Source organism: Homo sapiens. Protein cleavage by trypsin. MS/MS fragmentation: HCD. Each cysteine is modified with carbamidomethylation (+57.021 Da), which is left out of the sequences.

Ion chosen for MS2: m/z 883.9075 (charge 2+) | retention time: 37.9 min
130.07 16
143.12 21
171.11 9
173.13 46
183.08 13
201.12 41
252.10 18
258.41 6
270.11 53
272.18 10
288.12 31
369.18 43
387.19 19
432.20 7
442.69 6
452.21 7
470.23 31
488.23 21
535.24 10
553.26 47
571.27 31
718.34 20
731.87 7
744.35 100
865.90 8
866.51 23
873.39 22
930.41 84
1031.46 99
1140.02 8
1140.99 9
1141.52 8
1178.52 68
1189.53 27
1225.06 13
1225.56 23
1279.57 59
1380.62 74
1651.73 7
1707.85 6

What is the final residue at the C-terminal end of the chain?
R, arginine.

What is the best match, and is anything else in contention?
[Acetyl]-ASSVTTFTGEPNTCPR (99%)

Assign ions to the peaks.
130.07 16 ?
143.12 21 ?
171.11 9 ?
173.13 46 int. VT-CO
183.08 13 b2-H2O
201.12 41 int. VT
252.10 18 ?
258.41 6 ?
270.11 53 b3-H2O
272.18 10 ?
288.12 31 b3
369.18 43 b4-H2O
387.19 19 b4
432.20 7 y3
442.69 6 ?
452.21 7 ?
470.23 31 b5-H2O
488.23 21 b5
535.24 10 ?
553.26 47 ?
571.27 31 b6-H2O
718.34 20 b7-H2O
731.87 7 ?
744.35 100 y6
865.90 8 ?
866.51 23 ?
873.39 22 y7
930.41 84 y8
1031.46 99 y9
1140.02 8 ?
1140.99 9 ?
1141.52 8 ?
1178.52 68 y10
1189.53 27 ?
1225.06 13 ?
1225.56 23 ?
1279.57 59 y11
1380.62 74 y12
1651.73 7 ?
1707.85 6 ?

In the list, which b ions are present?
b3, b4 and b5.